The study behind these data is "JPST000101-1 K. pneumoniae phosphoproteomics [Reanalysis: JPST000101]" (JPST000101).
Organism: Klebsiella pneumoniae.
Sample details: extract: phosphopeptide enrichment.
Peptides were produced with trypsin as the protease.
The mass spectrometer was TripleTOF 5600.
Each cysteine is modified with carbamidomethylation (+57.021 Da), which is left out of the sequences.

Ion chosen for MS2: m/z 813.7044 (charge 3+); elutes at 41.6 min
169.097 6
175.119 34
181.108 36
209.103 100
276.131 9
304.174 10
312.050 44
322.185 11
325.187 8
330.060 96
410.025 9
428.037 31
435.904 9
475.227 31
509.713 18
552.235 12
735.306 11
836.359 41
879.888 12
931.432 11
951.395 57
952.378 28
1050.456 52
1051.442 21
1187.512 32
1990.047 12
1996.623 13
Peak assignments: 169.097 is int(PA); 175.119 is y1; 181.108 is a2; 209.103 is b2; 304.174 is b3-H2O; 322.185 is b3; 475.227 is y4; 735.306 is y6; 836.359 is y7; 879.888 is y15++; 951.395 is y8; 1050.456 is y9; 1187.512 is y10
Ranked matches:
1. HALEETPAFQQHVDTMEQGDR, probability 0.99
Modifications: none; Explained intensity: 57%; Cleavages seen: 10 of 20; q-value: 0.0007